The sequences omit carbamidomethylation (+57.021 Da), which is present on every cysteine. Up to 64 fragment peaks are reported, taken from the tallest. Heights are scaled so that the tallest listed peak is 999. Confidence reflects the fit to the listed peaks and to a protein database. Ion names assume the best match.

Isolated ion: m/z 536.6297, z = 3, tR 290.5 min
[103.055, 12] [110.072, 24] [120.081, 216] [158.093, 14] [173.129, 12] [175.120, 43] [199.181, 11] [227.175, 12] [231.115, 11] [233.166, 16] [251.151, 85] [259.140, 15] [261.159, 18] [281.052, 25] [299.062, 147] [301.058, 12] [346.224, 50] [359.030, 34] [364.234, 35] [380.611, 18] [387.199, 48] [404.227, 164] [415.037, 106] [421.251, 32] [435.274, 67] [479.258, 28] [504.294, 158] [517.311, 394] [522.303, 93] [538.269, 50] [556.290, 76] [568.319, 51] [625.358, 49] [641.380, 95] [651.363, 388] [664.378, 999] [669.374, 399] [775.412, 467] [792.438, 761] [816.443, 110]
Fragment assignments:
| m/z | ion |
|---|---|
| 175.120 | y1 +R |
| 404.227 | y3 +QT |
| 517.311 | y4 +L |
| 664.378 | y5 +F |
| 792.438 | y6 +Q |
| 251.151 | b2 +HL |
| 364.234 | b3 +I |
| 435.274 | b4 +A |
| 522.303 | b5 +S |
| 669.374 | b6 +F |
| 816.443 | b7 +F |
| 158.093 | y1-NH3 |
| 259.140 | y2-NH3 |
| 387.199 | y3-NH3 |
| 775.412 | y6-NH3 |
| 346.224 | b3-H2O |
| 504.294 | b5-H2O |
| 651.363 | b6-H2O |
| 641.380 | a6 |
| 199.181 | int(LI-CO) |
| 227.175 | int(LI) |
| 233.166 | int(FL-CO) |
| 261.159 | int(FL) |
| 110.072 | H immonium |
| 120.081 | F immonium |
Call: HLIASFFQFLQTR
Confidence: 0.99
Mods: none
Monoisotopic mass: 1606.8620 Da
Precursor error: +3.3 ppm
Matched intensity: 88%
From protein: Glutathione s-transferase, n-terminal domain containing protein (BN1205_107480, B9PZA9)
Taxon: Toxoplasma gondii
Observed mass: 1606.867 Da

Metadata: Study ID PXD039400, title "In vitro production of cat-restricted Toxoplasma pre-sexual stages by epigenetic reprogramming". Species listed for the study: Homo sapiens and Toxoplasma gondii RH. Protein cleavage by trypsin. The instrument in this experiment was Q Exactive HF.